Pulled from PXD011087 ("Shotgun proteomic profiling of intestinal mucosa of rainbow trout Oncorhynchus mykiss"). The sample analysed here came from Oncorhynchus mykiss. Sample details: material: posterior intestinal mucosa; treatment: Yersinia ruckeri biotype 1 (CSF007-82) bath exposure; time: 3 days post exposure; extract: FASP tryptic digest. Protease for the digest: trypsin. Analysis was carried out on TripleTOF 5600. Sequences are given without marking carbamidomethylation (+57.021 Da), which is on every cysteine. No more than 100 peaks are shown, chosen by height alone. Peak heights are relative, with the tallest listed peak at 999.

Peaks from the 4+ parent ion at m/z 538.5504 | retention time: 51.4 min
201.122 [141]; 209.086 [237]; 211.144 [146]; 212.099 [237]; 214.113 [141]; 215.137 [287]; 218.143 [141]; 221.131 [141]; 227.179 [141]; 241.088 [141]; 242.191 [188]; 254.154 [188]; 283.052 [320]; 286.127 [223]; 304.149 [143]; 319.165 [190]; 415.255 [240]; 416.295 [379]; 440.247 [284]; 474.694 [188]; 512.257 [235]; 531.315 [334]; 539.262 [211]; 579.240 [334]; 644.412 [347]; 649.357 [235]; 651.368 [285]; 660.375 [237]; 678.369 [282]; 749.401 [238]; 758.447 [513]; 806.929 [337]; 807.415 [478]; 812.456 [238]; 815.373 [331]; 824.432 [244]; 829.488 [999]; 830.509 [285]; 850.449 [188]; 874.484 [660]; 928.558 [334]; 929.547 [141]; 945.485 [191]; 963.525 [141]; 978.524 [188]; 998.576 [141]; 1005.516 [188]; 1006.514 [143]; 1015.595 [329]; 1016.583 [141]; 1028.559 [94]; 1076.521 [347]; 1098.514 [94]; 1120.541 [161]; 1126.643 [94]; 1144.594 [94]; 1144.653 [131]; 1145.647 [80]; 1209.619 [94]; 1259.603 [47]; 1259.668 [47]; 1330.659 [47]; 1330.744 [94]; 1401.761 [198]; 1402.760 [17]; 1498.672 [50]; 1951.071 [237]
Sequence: LSPLKPNAGEESVANLDKLR
How sure: 0.99
Formula: C93H159N27O31 | Monoisotopic mass: 2150.1695 Da | Precursor error: +1.4 ppm | Share of listed intensity explained: 36% | Bond coverage: 11 of 19 | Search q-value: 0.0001 | Order not shown by the fragments: L1-S2, P3-K5, P6-N7, A8-E10, K18-R20
Interpreted peaks: 201.12 -> b2 | 415.26 -> y7^2+ | 416.30 -> y3 | 531.32 -> y4 | 644.41 -> y5 | 749.40 -> y14-18^2+ | 758.45 -> y6 | 806.93 -> y15^2+ | 812.46 -> y7-17 | 829.49 -> y7 | 928.56 -> y8 | 998.58 -> y9-17 | 1015.60 -> y9 | 1126.64 -> y10-18 | 1144.65 -> y10 | 1145.65 -> y10 isotope | 1401.76 -> y13 | 1402.76 -> y13 isotope | 1951.07 -> y18